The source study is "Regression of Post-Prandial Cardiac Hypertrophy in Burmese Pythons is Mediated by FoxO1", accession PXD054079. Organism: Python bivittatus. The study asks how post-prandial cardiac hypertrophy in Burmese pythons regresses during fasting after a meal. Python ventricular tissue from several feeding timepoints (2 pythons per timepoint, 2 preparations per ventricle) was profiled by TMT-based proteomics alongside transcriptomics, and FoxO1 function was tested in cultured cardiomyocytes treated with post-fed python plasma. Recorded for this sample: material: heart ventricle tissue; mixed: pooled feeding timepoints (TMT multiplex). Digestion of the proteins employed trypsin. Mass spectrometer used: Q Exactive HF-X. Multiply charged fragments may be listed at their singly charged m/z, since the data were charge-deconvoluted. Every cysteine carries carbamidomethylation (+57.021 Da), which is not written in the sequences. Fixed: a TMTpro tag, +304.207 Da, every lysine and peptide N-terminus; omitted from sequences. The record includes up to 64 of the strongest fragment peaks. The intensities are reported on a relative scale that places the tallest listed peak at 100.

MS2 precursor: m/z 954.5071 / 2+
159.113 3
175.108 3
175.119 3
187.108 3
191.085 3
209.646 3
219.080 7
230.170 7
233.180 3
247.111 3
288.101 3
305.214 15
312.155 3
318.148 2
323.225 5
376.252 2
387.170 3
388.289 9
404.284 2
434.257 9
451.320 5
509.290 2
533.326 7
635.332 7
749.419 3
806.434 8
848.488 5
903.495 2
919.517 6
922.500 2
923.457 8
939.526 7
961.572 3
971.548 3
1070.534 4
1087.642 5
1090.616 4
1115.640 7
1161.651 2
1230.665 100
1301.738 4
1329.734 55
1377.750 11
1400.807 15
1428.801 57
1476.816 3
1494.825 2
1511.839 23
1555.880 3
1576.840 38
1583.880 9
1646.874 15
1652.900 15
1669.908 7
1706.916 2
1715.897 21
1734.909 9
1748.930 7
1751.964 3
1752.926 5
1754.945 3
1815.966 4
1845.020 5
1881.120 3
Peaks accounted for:
175.108: y2
806.434: b4
919.517: b5
1115.640: b7
1230.665: b8
1329.734: b9
1428.801: b10
1646.874: b12
1511.839: b11-CH4SO
1669.908: b13-CH4SO
1715.897: b13-H2O
1087.642: a7
1301.738: a9
1400.807: a10
159.113: int SV-CO
187.108: int SV
191.085: int M[Oxidation]A-CO
219.080: int M[Oxidation]A
247.111: int VM[Oxidation]
312.155: int PVD
318.148: int VM[Oxidation]A
305.214: whole tag
Ranked matches:
1. SREELPVDVVM[Oxidation]ASVG	99%
Error: +0.1 ppm; Explained intensity: 61%; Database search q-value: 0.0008; From protein: Coatomer subunit gamma (COPG1, A0A9F5N478); Residues: 861-875; Organism: Python bivittatus; Neutral mass: 1907.000 Da